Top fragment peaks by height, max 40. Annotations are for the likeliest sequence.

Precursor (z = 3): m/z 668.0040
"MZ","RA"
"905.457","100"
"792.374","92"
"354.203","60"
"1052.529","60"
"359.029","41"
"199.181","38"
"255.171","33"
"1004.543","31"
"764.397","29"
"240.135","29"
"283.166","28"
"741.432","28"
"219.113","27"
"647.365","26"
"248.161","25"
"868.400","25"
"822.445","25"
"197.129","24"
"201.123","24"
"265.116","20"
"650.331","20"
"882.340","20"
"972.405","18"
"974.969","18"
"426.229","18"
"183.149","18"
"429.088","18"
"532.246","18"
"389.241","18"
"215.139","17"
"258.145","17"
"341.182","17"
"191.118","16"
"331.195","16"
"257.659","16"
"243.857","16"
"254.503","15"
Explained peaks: 389.241 (y3 +LEK), 792.374 (y7), 905.457 (y8 +L), 1052.529 (y9 +F), 219.113 (b2 +FA), 764.397 (b7), 258.145 (y2-H2O), 191.118 (a2), 240.135 (int(AAP))
Shortlist: {"FAAPLTYWFLSNSDLEK": "90%"}
Modifications: none
Chemical formula: C96H136N20O27
Precursor mass error: +0.9 ppm
Explained intensity: 36%
Backbone bonds with an ion: 6 of 16
Protein match: Glucose N-acetyltransferase 1 (GNT1, Q12096)
Protein's organism: Saccharomyces cerevisiae
Precursor neutral mass: 2000.990 Da

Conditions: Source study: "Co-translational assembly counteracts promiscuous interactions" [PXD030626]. organism=Saccharomyces cerevisiae. Sample conditions: material: affinity pull-down eluate. Protease for the digest: trypsin. The mass spectrometer used for acquisition was Orbitrap Fusion Lumos. Peaks come from MaxQuant's processed lists, in which most multiply charged fragments are given as 1+.